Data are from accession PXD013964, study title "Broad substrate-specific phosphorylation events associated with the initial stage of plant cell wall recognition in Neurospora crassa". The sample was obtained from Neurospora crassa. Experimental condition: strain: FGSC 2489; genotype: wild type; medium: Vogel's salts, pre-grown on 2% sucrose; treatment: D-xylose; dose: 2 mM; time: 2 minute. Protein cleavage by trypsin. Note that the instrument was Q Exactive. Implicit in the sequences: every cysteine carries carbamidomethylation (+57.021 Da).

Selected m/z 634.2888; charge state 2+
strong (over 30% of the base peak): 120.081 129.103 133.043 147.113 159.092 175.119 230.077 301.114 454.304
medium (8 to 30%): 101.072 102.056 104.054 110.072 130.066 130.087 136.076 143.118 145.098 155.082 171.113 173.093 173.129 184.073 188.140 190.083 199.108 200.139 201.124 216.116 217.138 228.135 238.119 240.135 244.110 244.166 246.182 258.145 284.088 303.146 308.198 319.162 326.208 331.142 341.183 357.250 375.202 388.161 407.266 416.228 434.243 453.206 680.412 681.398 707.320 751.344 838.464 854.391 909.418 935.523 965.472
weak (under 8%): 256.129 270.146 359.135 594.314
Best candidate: NDALFEEQSSK
How sure: 0.90
Could also be: -
Modified residues: none
Chemical formula: C53H82N14O22
Bond coverage: 5 of 10
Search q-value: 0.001
Source protein: rRNA biogenesis protein RRP5 (NCU06272, Q7SB69)
Measured neutral mass: 1266.563 Da
Order taken from the database: N1-D2, E6-S10
Matched peaks:
101.07 Q immonium
102.06 E immonium
120.08 F immonium
129.10 y1-H2O
130.09 y1-NH3
147.11 y1
230.08 b2
284.09 b3-NH3
301.11 b3
707.32 y6
854.39 y7